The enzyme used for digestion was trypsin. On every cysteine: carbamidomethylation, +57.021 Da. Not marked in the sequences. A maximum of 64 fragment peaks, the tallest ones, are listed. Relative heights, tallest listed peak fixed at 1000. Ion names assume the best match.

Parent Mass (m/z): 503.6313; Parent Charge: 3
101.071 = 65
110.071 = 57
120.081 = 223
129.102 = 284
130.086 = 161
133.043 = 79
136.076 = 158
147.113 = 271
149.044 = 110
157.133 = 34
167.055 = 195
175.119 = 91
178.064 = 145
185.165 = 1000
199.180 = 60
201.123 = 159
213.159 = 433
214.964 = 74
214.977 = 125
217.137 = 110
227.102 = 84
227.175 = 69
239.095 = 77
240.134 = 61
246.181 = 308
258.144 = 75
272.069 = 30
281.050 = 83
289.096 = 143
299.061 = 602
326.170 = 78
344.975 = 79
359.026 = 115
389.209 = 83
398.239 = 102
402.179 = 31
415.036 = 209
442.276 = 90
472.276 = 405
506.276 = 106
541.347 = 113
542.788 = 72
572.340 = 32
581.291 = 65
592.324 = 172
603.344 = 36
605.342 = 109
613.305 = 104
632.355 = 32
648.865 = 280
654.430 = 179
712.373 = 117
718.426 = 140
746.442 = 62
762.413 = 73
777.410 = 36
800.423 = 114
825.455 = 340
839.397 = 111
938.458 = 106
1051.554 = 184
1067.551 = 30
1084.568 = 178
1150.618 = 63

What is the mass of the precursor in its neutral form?
It comes to 1507.872 Da, via (m/z − 1.00728) × 3.

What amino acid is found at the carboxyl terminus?
Residue: lysine (K).

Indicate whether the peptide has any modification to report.
No reportable modification.

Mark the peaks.
y1 +K 147.11 | y2 +V 246.18 | y4 +PE 472.28 | y7 +GRD 800.42 | y10 +GNL 1084.57 | y10++ 542.79 | y11++ +V 592.32 | y12++ +L 648.87 | b2 +VI 213.16 | b12++ 632.36 | y1-H2O 129.10 | y1-NH3 130.09 | y10-NH3 1067.55 | a2 185.17 | internal PEV 326.17

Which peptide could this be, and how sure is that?
VILVGNLGRDPEVK (prob. 0.99)

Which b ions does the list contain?
b2 and b12.